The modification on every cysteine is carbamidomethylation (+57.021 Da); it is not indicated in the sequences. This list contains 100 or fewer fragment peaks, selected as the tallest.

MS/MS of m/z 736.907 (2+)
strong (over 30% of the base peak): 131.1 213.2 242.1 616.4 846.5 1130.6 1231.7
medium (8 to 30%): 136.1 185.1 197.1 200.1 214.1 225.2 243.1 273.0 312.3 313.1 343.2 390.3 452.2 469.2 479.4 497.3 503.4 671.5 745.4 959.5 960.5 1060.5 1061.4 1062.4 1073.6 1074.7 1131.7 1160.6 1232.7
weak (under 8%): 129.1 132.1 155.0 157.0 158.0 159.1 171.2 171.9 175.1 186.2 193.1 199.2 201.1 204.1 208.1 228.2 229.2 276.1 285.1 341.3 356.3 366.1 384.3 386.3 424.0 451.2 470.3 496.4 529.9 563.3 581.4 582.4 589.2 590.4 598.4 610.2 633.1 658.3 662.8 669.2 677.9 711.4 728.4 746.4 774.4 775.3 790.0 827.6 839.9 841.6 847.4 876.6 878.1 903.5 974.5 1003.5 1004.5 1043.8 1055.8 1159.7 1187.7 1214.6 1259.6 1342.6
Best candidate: LQTGNLTELINTR
Confidence in the match: high
Formula: C62H109N19O22 | Calculated mass: 1471.7995 Da | Matched intensity: 49% | Precursor neutral mass: 1471.799 Da | Order taken from the database: L1-Q2
Marked peaks: y1-NH3 = 158.0, y1 = 175.1, b2-NH3 = 225.2, b2 = 242.1, y2 = 276.1, b3 = 343.2, y3 = 390.3, b5-NH3 = 497.3, y4 = 503.4, y5-H2O = 598.4, y5 = 616.4, y12-H2O^2+ = 671.5, b7-NH3 = 711.4, y6 = 745.4, y6 isotope = 746.4, y7 = 846.5, y7 isotope = 847.4, y8 = 959.5, y8 isotope = 960.5, y9 = 1073.6, y9 isotope = 1074.7, y10 = 1130.6, y10 isotope = 1131.7, y11 = 1231.7, y11 isotope = 1232.7

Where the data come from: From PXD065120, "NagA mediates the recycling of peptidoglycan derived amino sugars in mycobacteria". The analysed material came from Mycolicibacterium smegmatis. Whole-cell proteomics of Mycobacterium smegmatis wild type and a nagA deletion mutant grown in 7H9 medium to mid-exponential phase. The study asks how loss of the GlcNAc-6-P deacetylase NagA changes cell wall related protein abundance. Conditions of this sample: material: whole cells; medium: Middlebrook 7H9; time: mid-exponential phase (OD600 0.8); genotype: nagA deletion mutant. Proteins were subjected to digestion with trypsin. Spectra from Orbitrap Fusion. Fragment masses are of low resolution, good to about 0.5 m/z.